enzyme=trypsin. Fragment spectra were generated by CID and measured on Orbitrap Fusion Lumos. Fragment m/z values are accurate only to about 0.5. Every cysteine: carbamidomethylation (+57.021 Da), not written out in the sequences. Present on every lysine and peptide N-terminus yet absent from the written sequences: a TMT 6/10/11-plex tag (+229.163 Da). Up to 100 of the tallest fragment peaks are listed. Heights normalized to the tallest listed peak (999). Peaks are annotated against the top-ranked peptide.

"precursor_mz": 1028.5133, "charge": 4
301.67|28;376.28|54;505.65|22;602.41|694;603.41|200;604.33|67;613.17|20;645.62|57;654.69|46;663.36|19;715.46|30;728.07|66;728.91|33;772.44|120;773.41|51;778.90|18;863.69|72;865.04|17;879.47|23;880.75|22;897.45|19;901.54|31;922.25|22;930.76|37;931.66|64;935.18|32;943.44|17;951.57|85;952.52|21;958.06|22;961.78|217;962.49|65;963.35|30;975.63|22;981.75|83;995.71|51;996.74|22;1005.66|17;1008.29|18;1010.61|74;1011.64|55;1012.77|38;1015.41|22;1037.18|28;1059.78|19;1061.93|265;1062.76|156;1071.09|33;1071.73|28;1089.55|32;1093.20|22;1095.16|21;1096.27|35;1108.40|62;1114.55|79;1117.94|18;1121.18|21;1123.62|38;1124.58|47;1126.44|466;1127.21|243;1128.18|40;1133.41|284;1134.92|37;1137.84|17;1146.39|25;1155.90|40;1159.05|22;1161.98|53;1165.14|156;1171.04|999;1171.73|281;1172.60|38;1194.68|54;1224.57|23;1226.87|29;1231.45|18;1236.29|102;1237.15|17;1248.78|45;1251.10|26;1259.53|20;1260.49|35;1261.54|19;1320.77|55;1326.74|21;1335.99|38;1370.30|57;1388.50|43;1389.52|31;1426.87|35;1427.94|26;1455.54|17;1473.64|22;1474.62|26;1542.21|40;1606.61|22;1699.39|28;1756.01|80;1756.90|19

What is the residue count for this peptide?
The peptide has 32 residues.

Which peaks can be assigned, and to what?
376.28: y1, 602.41: y3, 715.46: y4, 772.44: y5, 901.54: y6, 1260.49: y9, 663.36: b4, 897.45: b6, 1010.61: b7, 1123.62: b8, 1224.57: b9, 961.78: b15²⁺, 1061.93: b17²⁺, 1126.44: b18²⁺, 879.47: b6-H2O, 603.41: y3+i, 773.41: y5+i, 1011.64: b7+i, 1261.54: y9+i

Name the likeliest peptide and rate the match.
CSEGSFLLTTFPRPVTVEPM(+15.99)DQLDDEEGLPEK
Chance of being right: 99%
Other possibilities: -

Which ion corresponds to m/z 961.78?
m/z 961.78 is assigned as b15²⁺, that is, the first 15 residues (CSEGSFLLTTFPRPV), charge 2+.

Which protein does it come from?
Non-POU domain-containing octamer-binding protein (NONO, Q15233), residues 208 to 239.

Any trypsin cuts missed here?
Missed sites: 0.

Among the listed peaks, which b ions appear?
b4, b6, b7, b8, b9, b15, b17 and b18.